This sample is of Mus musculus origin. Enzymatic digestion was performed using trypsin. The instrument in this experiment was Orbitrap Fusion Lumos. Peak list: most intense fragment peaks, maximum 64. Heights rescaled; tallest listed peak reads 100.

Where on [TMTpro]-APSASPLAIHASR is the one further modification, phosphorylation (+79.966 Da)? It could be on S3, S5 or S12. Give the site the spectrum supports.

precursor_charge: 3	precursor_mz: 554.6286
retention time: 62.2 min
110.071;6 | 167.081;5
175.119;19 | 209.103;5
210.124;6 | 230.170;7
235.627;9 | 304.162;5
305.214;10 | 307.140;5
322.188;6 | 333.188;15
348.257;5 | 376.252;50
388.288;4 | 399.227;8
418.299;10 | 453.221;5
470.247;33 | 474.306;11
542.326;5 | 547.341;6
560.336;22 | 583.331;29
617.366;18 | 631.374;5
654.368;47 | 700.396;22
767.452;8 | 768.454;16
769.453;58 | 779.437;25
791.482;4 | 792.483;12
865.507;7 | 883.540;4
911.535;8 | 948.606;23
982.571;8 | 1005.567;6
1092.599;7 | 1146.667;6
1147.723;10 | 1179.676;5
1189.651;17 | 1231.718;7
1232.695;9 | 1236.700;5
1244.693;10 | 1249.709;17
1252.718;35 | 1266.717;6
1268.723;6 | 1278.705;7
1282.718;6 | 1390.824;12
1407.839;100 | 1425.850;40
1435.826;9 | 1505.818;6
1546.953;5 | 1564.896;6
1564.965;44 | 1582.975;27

Result: site S5, [TMTpro]-APSAS[Phospho]PLAIHASR. The ion evidence from b_3+ at 560.336 and b_4+ at 631.374 matches a modified S5 and not a modification on S3. Judged by y_4+ at 470.247, y_5+ at 583.331 and y_6+ at 654.368, the fit is to S5 and not to S12.

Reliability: very strong, 99%
Peak assignments:
- b_1+, 376.252
- y_6+, 654.368
- y_4+, 470.247
- y_5+, 583.331
- b_5-H3PO4+, 700.396
- b_3+, 560.336
- y_1+, 175.119
- y_3+, 333.188
- cleaved tag, 305.214
- y_4++, 235.627
- y_7+, 767.452
- b_10-H3PO4+, 1231.718
- imm H, 110.071
- internal AIH, 322.188
- b_3-H2O+, 542.326
- a_1+, 348.257
- y_4-NH3+, 453.221
- b_4+, 631.374